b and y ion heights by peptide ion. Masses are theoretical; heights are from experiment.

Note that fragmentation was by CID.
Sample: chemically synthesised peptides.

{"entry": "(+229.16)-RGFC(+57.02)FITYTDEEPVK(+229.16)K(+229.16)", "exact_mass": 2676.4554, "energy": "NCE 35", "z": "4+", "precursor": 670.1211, "mz": [310.56, 367.27, 376.28, 386.27, 416.80, 449.23, 465.33, 505.78, 529.85, 556.30, 590.36, 594.37, 637.83, 643.36, 651.89, 688.36, 702.41, 733.53, 745.87, 750.39, 768.07, 783.94, 810.39, 832.60, 834.47, 874.91, 891.01, 897.46, 929.65, 964.54, 1010.54, 1111.59, 1274.66], "intensity": [1, 5, 13, 3, 2, 20, 100, 22, 25, 27, 1, 76, 11, 2, 22, 6, 39, 7, 62, 2, 3, 38, 12, 1, 62, 21, 7, 7, 5, 2, 7, 4, 1], "assignment": ["y4+++", "y2++", "y1", "b1", "y3++", "b5++", "y4++", "b6++", "y5++", "b7++", "b3", "y6++", "b8++", "y12+++", "y7++", "b9++", "y8++", "y2", "b10++", "b4", "b15+++", "y9++", "b11++", "y3", "y10++", "b12++", "y11++", "b5", "y4", "y12++", "b6", "b7", "b8"]}

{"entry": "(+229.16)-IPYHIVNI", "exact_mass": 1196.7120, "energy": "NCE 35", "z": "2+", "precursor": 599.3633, "mz": [246.14, 343.25, 345.21, 370.72, 427.26, 428.24, 440.31, 458.30, 476.79, 533.82, 603.37, 740.43, 853.51, 855.47, 952.58], "intensity": [3, 5, 4, 45, 58, 2, 1, 1, 45, 100, 6, 14, 21, 5, 8], "assignment": ["y2", "b1", "y3", "b4++", "b5++", "y7++", "b2", "y4", "b6++", "b7++", "b3", "b4", "b5", "y7", "b6"]}

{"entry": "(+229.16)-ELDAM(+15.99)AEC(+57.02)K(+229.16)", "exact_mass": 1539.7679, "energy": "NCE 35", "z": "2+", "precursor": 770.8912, "mz": [359.21, 376.28, 472.30, 535.25, 536.31, 587.32, 658.36, 665.35, 736.39, 805.40, 876.43, 883.42, 954.46, 1005.48, 1069.49, 1165.51, 1182.57], "intensity": [14, 6, 11, 1, 22, 100, 14, 9, 7, 4, 3, 4, 33, 17, 6, 2, 5], "assignment": ["b1", "y1", "b2", "y7++", "y2", "b3", "b4", "y3", "y4", "b5", "b6", "y5", "y6", "b7", "y7", "b8", "y8"]}

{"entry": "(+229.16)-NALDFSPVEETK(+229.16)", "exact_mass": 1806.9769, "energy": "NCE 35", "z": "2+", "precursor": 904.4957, "mz": [344.21, 376.28, 415.25, 477.32, 528.33, 606.37, 643.36, 735.41, 790.43, 834.48, 877.46, 931.53, 974.51, 1018.56, 1073.58, 1165.63, 1202.63, 1280.66, 1331.67, 1393.74, 1432.72, 1464.78], "intensity": [13, 8, 19, 16, 17, 17, 100, 12, 25, 3, 30, 52, 2, 30, 7, 79, 10, 23, 10, 11, 3, 7], "assignment": ["b1", "y1", "b2", "y2", "b3", "y3", "b4", "y4", "b5", "y5", "b6", "y6", "b7", "y7", "b8", "y8", "b9", "y9", "b10", "y10", "b11", "y11"]}

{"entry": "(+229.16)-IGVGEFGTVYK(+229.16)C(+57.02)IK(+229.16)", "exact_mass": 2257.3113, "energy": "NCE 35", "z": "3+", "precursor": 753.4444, "mz": [343.25, 376.28, 400.28, 489.36, 499.34, 503.83, 556.37, 585.36, 634.89, 649.39, 685.41, 713.93, 787.46, 805.47, 832.48, 851.98, 880.49, 885.49, 889.50, 930.03, 942.03, 958.54, 990.55, 1006.65, 1089.61, 1169.71, 1252.68, 1268.78, 1426.85, 1573.92, 1609.94, 1759.98], "intensity": [13, 20, 14, 8, 15, 8, 4, 18, 11, 22, 29, 18, 21, 31, 10, 2, 29, 13, 4, 12, 22, 100, 7, 14, 6, 10, 6, 4, 3, 1, 1, 2], "assignment": ["b1", "y1", "b2", "y2", "b3", "y4++", "b4", "y5++", "y6++", "y3", "b5", "y8++", "y9++", "b11++", "b6", "y10++", "y11++", "b12++", "b7", "y12++", "b13++", "y13++", "b8", "y4", "b9", "y5", "b10", "y6", "y8", "y9", "b11", "y11"]}